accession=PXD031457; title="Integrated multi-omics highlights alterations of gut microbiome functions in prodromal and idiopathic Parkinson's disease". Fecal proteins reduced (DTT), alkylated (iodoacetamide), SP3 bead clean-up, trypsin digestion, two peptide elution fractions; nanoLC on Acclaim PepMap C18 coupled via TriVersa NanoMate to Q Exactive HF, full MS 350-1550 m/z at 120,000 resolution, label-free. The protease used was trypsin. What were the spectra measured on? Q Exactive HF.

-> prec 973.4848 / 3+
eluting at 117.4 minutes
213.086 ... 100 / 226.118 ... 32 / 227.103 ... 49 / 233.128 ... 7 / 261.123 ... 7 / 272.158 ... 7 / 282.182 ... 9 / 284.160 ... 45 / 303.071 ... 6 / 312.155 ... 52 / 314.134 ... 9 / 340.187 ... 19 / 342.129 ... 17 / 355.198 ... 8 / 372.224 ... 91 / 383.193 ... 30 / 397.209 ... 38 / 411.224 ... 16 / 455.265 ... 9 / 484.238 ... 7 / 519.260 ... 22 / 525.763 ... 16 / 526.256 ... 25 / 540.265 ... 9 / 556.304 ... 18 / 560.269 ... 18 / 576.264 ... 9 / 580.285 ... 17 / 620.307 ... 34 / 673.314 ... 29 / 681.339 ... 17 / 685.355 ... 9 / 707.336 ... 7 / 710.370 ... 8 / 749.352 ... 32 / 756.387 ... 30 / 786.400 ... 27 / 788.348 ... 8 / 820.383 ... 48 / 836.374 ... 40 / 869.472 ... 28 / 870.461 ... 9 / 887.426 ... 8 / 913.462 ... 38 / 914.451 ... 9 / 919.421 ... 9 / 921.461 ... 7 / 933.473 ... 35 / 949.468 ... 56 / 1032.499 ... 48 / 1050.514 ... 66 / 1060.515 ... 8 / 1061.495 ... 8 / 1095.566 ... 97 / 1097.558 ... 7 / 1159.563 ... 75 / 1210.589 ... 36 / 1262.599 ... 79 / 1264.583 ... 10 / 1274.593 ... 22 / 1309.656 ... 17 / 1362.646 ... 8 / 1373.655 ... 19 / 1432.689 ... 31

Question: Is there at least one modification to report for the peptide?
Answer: Yes, record oxidation on M23.

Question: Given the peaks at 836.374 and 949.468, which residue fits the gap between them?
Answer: The spacing of 113.094 matches leucine or isoleucine (L/I), whose residue mass is 113.084.

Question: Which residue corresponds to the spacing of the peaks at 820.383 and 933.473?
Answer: A difference of 113.090 is observed; it matches leucine or isoleucine (L/I), residue mass 113.084.

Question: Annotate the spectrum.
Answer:
372.224,y3+
519.260,y4+
620.307,y5+
749.352,y6+
820.383,y7+
933.473,y8+
1159.563,y10+
580.285,y10++
1274.593,y11+
1373.655,y12+
261.123,b2+
560.269,b5+
707.336,b6+
836.374,b7+
949.468,b8+
1050.514,b9+
1262.599,b11+
1432.689,b13+
355.198,y3-NH3+
455.265,y4-CH4SO+
556.304,y5-CH4SO+
685.355,y6-CH4SO+
756.387,y7-CH4SO+
869.472,y8-CH4SO+
1095.566,y10-CH4SO+
1210.589,y11-CH4SO+
1309.656,y12-CH4SO+
1097.558,y20-H2O++
1032.499,b9-H2O+
233.128,a2+
921.461,a8+
213.086,internal PD
226.118,internal PQ
227.103,internal PE
282.182,internal PIA
312.155,internal PDV
314.134,internal TPD
340.187,internal PEL
342.129,internal DPE
383.193,internal PDVA
397.209,internal PIAD
411.224,internal PELA
540.265,internal PELAE
673.314,internal PIADFE
870.461,y8-CH4SO+ 13C

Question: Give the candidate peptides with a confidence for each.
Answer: YPIADFEITPDVAIVDPELAETM(+15.99)PQK
How sure: near certain, 99%

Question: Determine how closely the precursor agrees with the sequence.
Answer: Taking 973.4842 as the calculated m/z, the error equals +0.6 ppm.

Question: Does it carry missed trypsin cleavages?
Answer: Count: 0.

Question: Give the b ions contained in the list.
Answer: b2, b5, b6, b7, b8, b9, b11 and b13.